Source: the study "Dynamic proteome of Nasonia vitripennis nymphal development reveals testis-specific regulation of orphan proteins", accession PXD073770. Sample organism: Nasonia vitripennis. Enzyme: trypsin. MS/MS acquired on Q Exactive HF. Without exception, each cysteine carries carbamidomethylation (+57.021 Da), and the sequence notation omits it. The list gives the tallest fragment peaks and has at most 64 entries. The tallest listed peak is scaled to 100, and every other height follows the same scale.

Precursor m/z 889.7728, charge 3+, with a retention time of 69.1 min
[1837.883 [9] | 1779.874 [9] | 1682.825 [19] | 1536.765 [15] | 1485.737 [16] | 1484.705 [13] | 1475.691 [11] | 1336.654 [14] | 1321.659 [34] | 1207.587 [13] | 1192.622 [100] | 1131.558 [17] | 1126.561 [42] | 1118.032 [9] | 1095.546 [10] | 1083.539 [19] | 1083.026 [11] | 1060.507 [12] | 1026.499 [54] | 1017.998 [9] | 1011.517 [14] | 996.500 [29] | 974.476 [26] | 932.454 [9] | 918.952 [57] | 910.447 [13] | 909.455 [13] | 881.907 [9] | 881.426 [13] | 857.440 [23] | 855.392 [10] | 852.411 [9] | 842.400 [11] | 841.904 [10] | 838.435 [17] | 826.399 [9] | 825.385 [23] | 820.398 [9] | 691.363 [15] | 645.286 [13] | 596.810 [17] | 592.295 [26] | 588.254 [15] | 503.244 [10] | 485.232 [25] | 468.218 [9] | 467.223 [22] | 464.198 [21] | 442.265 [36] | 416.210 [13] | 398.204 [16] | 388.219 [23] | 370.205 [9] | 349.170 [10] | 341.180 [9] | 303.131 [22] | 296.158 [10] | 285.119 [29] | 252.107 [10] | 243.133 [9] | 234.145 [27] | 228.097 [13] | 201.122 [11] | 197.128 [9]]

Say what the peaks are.
mz,ion
1192.622,y11
918.952,y17^2
1026.499,y19^2
1126.561,y21^2
1321.659,y12
285.119,b4-H2O
996.500,y9
234.145,y2
974.476,y18-NH3^2
592.295,y5
485.232,b6-H2O
388.219,a5
303.131,b4
464.198,y4
1682.825,y15
596.810,y11^2
838.435,y7
398.204,b5-H2O
691.363,y6
228.097,b3-H2O
881.426,y16-H2O^2
1484.705,y13
910.447,y17-NH3^2
909.455,y8
416.210,b5
842.400,y15^2 M+1
1083.026,y20^2
1475.691,b15
201.122,int IS
349.170,y3
296.158,int PPT
1095.546,y10
841.904,y15^2
503.244,b6
197.128,int PV
1118.032,y21-NH3^2
1779.874,y16
1017.998,y19-NH3^2

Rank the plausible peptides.
GSTGISISQGPPTYEPVSAFVKDDSK
Est. probability: 0.99

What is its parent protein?
Eukaryotic translation initiation factor 2A (A0A7M6UUZ8), residues 12 to 37.

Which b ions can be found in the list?
b4, b5, b6 and b15.